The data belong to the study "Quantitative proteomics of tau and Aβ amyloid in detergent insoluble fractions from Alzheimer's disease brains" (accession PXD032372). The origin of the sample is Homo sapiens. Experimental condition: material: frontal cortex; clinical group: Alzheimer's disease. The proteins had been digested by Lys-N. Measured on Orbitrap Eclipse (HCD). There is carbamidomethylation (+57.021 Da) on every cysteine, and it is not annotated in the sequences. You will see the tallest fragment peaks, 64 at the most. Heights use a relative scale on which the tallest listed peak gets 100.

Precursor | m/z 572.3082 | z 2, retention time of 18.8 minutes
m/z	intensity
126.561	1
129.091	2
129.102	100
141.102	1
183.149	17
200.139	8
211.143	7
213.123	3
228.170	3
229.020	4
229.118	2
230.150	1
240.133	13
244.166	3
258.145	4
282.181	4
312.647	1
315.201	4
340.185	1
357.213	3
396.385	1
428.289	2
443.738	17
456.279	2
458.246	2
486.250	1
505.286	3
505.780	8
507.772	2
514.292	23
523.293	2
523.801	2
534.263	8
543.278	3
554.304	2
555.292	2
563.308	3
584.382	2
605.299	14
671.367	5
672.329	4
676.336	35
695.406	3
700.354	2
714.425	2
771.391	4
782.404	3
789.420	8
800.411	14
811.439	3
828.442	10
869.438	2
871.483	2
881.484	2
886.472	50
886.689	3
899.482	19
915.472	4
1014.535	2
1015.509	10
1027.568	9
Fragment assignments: 534.263: y5, 605.299: y6 +A, 676.336: y7 +A, 789.420: y8 +I, 886.472: y9 +P, 443.738: y9 2+, 1015.509: y10 +E, 258.145: b2 +KE, 240.133: b2-H2O, 230.150: a2, 563.308: p-H2O 2+, 282.181: int(PIA), 340.185: int(EPI)
Possible identities:
#1 KEPIAASTNRG (99%)
Modified residues: none | Chemical formula: C47H82N16O17 | Error: -2.2 ppm | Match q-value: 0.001 | Species: Homo sapiens | Precursor neutral mass: 1142.602 Da | Residues the ladder does not order: S7-G11
Further peaks fit a co-eluting peptide: KVEVKEDAKP, 2+, precursor 571.82. Ions: 228.170: b2, 244.166: y2, 315.201: y3, 357.213: b3, 456.279: b4, 828.442: b7, 899.482: b8, 915.472: y8